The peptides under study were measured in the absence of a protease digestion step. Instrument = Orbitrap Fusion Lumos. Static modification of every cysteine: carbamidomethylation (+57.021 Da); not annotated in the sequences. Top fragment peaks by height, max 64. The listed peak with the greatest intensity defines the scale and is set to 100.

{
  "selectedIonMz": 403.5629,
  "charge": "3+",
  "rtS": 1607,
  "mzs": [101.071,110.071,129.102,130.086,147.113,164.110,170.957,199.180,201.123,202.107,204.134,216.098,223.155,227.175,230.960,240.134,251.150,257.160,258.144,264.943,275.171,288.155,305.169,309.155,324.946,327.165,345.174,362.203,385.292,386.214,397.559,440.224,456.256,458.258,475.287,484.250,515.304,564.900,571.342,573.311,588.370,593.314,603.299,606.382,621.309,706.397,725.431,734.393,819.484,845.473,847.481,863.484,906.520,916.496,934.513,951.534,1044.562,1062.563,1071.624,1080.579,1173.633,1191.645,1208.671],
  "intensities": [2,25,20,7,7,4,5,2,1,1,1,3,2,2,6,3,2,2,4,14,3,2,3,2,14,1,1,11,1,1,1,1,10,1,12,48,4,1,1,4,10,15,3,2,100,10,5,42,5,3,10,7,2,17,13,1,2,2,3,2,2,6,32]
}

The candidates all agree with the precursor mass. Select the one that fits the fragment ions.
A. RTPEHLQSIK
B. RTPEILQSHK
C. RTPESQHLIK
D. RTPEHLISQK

Choice D (RTPEHLISQK).

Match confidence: 99%
Peak identities:
mz,ion
101.071,imm Q
110.071,imm H
129.102,y1-H2O
130.086,y1-NH3
147.113,y1
199.180,internal-LI-CO
201.123,internal-IS
216.098,internal-SQ
223.155,internal-HL-CO
227.175,internal-LI
251.150,internal-HL
257.160,y2-H2O
258.144,y2-NH3
275.171,y2
345.174,y3-NH3
362.203,y3
397.559,parent-H2O 3+
456.256,a4
458.258,y4-NH3
475.287,y4
484.250,b4
571.342,y5-NH3
588.370,y5
593.314,a5
603.299,b5-H2O
621.309,b5
706.397,a6
725.431,y6
734.393,b6
819.484,a7
847.481,b7
906.520,a8
916.496,b8-H2O
934.513,b8
1044.562,b9-H2O
1062.563,b9
1208.671,parent